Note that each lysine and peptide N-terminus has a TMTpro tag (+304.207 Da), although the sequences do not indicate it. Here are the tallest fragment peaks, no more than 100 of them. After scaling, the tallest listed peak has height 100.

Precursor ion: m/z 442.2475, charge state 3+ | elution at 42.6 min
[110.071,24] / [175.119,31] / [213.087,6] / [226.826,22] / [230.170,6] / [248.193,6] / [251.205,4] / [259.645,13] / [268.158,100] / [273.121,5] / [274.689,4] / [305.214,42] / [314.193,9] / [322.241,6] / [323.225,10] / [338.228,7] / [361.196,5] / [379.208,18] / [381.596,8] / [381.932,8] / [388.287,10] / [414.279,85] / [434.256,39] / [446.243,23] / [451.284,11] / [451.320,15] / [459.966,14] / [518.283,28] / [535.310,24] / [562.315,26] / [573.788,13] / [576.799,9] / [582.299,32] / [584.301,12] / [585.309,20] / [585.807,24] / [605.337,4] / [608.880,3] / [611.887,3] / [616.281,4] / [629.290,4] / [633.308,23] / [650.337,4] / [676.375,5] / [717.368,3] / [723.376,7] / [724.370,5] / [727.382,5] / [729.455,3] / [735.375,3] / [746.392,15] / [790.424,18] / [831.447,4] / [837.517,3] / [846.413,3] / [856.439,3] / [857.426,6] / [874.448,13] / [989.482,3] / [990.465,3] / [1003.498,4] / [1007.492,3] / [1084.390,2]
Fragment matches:
* 175.119 = y1 +R
* 535.310 = y4 +GFR
* 268.158 = y4(2+)
* 650.337 = y5 +D
* 446.243 = y7(2+) +QL
* 434.256 = b1 +E
* 562.315 = b2 +Q
* 790.424 = b4 +LD
* 314.193 = y2-NH3
* 518.283 = y4-NH3
* 259.645 = y4-NH3(2+)
* 633.308 = y5-NH3
* 746.392 = y6-NH3
* 874.448 = y7-NH3
* 361.196 = GFR internal
* 305.214 = tag ion
Candidates, best first:
#1 EQLDGFRR: 0.98
Molecular formula: C51[13C]7H94N16[15N]2O17 | Calculated monoisotopic mass: 1323.7220 Da | Precursor mass error: -1.0 ppm | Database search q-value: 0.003 | Observed mass: 1323.721 Da

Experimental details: Proteins were subjected to digestion with trypsin. Instrument | Orbitrap Fusion Lumos.